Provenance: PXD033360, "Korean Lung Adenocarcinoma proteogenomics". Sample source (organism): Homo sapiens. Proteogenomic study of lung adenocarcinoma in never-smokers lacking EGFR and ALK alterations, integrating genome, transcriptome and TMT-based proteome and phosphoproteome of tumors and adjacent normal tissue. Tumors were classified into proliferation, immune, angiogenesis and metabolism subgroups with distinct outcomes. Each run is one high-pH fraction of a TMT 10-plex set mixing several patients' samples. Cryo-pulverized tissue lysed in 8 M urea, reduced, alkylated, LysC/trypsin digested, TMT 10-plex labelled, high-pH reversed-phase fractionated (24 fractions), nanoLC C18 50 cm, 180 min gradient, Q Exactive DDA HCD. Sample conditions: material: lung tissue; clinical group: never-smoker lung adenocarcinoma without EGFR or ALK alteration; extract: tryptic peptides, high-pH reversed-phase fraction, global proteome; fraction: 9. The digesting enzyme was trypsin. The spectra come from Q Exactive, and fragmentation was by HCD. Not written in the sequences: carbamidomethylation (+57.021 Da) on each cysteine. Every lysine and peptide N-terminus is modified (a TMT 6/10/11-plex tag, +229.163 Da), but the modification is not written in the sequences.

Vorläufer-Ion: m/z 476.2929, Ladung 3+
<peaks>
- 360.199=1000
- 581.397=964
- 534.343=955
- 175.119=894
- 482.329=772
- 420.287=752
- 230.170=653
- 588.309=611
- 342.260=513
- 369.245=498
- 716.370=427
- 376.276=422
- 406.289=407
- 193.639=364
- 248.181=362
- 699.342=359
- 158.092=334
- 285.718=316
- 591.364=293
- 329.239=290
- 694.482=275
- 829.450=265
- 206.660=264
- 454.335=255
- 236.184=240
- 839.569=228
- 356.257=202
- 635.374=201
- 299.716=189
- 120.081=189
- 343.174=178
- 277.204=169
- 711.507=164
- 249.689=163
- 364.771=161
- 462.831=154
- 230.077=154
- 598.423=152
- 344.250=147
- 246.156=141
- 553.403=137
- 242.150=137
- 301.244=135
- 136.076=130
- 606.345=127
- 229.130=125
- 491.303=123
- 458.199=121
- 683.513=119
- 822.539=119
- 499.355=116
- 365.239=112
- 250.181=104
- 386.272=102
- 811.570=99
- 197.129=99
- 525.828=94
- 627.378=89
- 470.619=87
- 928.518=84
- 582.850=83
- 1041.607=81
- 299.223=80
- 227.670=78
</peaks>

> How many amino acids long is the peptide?
10 amino acid residues.

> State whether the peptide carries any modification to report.
No, there is none to report.

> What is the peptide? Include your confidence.
RIVLQIDNAR
How sure: almost certain, 99%

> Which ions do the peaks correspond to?
y1-NH3+ at 158.092; y1+ at 175.119; b1++ at 193.639; y2-NH3+ at 229.130; int(DN) at 230.077; cleaved tag at 230.170; int(LQ) at 242.150; y2+ at 246.156; b2++ at 250.181; b3++ at 299.716; y3-NH3+ at 343.174; b4++ at 356.257; y3+ at 360.199; b1+ at 386.272; b5++ at 420.287; y4-NH3+ at 458.199; precursor-NH3+++ at 470.619; b2-NH3+ at 482.329; b2+ at 499.355; b7-NH3++ at 525.828; b7++ at 534.343; b3-NH3+ at 581.397; b8-NH3++ at 582.850; y5+ at 588.309; b8++ at 591.364; b3+ at 598.423; a4+ at 683.513; b4-NH3+ at 694.482; y6-NH3+ at 699.342; b4+ at 711.507; y6+ at 716.370; a5+ at 811.570; b5-NH3+ at 822.539; y7+ at 829.450; b5+ at 839.569; y8+ at 928.518; y9+ at 1041.607

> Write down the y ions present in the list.
y1, y2, y3, y5, y6, y7, y8 and y9.

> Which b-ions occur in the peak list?
b1, b2, b3, b4, b5, b7 and b8.

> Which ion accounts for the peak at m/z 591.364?
What appears at m/z 591.364 is b8++, namely the first 8 residues (RIVLQIDN), charge 2+.